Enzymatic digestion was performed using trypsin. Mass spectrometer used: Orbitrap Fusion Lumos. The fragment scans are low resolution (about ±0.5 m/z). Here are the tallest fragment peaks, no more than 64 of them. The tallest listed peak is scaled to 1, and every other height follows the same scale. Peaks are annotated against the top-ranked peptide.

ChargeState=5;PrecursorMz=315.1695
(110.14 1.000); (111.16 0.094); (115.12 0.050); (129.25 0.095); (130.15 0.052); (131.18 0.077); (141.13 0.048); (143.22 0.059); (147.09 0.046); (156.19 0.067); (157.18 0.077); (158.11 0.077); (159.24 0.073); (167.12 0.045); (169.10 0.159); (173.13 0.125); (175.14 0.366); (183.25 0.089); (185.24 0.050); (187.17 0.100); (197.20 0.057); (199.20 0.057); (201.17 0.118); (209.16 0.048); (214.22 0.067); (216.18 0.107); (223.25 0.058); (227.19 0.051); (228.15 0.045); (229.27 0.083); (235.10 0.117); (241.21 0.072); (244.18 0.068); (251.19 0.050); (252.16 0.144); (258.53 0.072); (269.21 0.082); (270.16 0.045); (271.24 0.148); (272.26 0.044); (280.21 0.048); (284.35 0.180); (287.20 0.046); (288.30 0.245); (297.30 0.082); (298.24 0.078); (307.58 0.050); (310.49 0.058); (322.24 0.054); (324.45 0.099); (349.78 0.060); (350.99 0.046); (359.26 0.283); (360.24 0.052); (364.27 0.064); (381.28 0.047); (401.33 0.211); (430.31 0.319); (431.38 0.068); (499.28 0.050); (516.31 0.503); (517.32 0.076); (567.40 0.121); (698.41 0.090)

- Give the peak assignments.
  110.14,imm H
157.18,y1-H2O
158.11,y1-NH3
175.14,y1
183.25,b3++
271.24,y2-NH3 or y7+++
284.35,y5++
288.30,y2
359.26,y3
360.24,y3 isotope
430.31,y4
431.38,y4 isotope
516.31,y9-H2O++
567.40,y5
698.41,y6

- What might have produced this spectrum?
  * LNHSATHLMHAALR (almost certain, 99%)